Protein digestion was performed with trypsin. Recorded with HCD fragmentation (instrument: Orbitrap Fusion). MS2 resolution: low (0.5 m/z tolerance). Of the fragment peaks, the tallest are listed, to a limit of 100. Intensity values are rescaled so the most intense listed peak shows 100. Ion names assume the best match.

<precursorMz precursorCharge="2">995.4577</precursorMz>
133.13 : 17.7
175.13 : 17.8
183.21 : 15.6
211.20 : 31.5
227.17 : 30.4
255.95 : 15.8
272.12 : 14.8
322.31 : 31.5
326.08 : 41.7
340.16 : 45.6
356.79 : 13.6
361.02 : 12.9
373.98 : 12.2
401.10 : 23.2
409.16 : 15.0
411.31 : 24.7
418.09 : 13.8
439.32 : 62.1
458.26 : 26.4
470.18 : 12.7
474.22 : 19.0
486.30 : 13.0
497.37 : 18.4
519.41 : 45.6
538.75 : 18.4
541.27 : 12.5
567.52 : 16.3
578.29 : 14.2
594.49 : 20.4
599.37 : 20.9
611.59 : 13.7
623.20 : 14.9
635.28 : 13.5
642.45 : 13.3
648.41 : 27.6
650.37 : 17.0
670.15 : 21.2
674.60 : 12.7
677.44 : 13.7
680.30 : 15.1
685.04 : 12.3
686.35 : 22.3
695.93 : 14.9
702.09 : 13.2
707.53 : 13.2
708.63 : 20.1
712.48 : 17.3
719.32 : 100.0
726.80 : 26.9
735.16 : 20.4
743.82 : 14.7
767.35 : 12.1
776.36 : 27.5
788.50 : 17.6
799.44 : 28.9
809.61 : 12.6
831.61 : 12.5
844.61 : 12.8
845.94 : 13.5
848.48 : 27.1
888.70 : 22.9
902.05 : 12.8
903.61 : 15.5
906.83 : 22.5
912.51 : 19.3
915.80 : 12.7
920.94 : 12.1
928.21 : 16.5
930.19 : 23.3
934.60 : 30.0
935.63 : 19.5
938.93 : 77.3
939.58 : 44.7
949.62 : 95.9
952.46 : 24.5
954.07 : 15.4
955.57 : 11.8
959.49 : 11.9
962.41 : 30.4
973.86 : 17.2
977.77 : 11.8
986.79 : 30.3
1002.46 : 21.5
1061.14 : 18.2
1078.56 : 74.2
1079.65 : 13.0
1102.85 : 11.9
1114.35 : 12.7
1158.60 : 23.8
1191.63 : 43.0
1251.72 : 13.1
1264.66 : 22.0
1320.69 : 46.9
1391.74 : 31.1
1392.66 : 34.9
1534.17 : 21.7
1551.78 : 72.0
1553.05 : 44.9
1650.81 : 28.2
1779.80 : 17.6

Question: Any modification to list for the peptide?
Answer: Yes, the peptide is modified: carbamidomethylation on C5.

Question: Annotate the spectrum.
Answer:
y1 175.13
y4 519.41
y5 648.41
y6 719.32
y7 848.48
y8 949.62
y9 1078.56
y10 1191.63
y11 1320.69
y12 1391.74
y13 1551.78
y14 1650.81
y15 1779.80
y16^2+ 938.93
b2 211.20
b3 340.16
b4 439.32
b5 599.37
b7 799.44
b8 912.51
b3-18 322.31
a2 183.21
a4 411.31
a6 642.45
parent-18^2+ 986.79
y9 M+1 1079.65

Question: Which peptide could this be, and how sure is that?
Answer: LPEVC(cam)AELETEAETNER
Confidence: almost certain, 99%

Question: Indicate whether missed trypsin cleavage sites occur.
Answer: There are none.

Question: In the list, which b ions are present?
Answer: b2, b3, b4, b5, b7 and b8.

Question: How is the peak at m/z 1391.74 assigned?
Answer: At m/z 1391.74: y12, corresponding to the last 12 residues (AELETEAETNER), charge 1+.

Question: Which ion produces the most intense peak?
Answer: It is y6 at m/z 719.32: the last 6 residues (AETNER), charge 1+.